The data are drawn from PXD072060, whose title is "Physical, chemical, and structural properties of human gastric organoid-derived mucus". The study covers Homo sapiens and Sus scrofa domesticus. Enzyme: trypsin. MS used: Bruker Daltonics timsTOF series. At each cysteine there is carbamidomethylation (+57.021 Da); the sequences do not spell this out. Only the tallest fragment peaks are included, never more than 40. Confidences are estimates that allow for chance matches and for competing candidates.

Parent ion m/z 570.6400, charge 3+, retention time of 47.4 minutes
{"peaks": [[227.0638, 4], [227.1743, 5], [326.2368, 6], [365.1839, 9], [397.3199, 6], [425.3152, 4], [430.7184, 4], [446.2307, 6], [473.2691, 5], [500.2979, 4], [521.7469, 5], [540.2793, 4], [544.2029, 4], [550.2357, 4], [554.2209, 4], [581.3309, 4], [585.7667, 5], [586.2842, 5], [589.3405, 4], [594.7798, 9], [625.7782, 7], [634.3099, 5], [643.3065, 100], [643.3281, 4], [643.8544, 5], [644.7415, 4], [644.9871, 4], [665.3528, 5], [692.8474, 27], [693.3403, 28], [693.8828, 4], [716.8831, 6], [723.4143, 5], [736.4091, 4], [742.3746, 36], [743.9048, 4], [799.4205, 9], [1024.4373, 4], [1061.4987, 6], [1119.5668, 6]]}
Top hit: LLVVPQDGSHWLSMK - probable, 90%
PTMs: none
Formula: C78H124N20O21S
Error: +0.6 ppm
Intensity explained: 58%
Bonds covered: 6 of 14
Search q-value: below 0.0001
Order not fixed by the main ion series: Q6-L12, M14-K15
Interpreted peaks: b2 at 227.17, y3 at 365.18, a4 at 397.32, b4 at 425.32, y9-H2O^2+ at 521.75, y10-H2O^2+ at 585.77, y10^2+ at 594.78, y11-H2O^2+ at 634.31, y11^2+ at 643.31, y12^2+ at 692.85, b13^2+ at 716.88, y13^2+ at 742.37